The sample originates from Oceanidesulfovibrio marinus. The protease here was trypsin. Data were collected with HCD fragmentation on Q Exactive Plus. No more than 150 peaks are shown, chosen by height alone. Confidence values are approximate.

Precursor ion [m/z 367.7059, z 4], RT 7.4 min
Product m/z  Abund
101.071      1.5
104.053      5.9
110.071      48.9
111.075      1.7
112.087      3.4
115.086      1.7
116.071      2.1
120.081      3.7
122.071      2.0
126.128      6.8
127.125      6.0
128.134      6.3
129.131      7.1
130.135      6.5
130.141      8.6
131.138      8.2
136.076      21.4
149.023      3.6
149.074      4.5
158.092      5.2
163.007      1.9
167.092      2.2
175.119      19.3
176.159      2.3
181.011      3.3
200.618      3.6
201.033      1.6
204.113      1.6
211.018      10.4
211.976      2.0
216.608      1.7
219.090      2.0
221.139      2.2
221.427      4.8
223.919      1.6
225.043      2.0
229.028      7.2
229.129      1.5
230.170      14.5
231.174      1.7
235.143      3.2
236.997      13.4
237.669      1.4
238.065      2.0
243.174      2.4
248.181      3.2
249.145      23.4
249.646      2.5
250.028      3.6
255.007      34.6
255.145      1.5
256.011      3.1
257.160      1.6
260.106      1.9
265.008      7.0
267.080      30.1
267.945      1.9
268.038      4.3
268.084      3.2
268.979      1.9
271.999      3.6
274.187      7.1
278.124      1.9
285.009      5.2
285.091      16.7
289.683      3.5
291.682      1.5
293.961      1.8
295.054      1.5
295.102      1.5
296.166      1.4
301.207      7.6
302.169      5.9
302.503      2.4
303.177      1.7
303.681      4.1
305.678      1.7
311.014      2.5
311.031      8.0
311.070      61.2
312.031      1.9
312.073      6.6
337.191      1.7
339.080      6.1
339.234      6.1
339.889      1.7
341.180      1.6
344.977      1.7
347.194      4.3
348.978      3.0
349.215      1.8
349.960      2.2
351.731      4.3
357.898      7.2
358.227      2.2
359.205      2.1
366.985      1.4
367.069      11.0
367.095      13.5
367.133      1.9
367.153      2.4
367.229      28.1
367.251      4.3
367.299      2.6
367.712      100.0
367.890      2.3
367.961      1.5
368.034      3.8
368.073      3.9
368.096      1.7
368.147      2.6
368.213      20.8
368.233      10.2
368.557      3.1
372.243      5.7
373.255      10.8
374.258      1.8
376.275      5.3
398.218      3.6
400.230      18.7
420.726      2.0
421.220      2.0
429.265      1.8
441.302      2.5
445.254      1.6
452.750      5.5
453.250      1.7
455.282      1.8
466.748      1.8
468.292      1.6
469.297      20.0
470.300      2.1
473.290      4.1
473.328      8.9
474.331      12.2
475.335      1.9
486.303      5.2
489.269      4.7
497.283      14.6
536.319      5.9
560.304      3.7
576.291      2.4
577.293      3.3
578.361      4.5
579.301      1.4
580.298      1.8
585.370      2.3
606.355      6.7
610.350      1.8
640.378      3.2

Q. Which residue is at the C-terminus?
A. Arginine (R).

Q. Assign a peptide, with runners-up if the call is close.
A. (+229.16)-AATHQGHYVVR (99%)

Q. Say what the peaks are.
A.
ion	m/z
immonium Q	101.071
immonium H	110.071
immonium H 13C	111.075
immonium R-NH3	112.087
reporter ion	126.128
reporter ion	127.125
reporter ion	128.134
reporter ion	129.131
reporter ion	130.135
reporter ion	130.141
reporter ion	131.138
immonium Y	136.076
y1-NH3	158.092
y1	175.119
intact tag	230.170
intact tag 13C	231.174
y2-NH3	257.160
y2	274.187
b1	301.207
b4++	305.678
y5++	337.191
b2	372.243
y3	373.255
y3 13C	374.258
b6++	398.218
y7-NH3++	421.220
b3-H2O	455.282
b7++	466.748
b3	473.290
y4	536.319
b4	610.350

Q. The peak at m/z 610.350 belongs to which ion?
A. The peak at m/z 610.350 belongs to b4, i.e. the first 4 residues (AATH), charge 1+.

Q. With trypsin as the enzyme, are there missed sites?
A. Missed cleavages: none.

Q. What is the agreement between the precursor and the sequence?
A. m/z calculated: 367.7059. Resulting error: 0.0 ppm.

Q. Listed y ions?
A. y1, y2, y3, y4 and y5.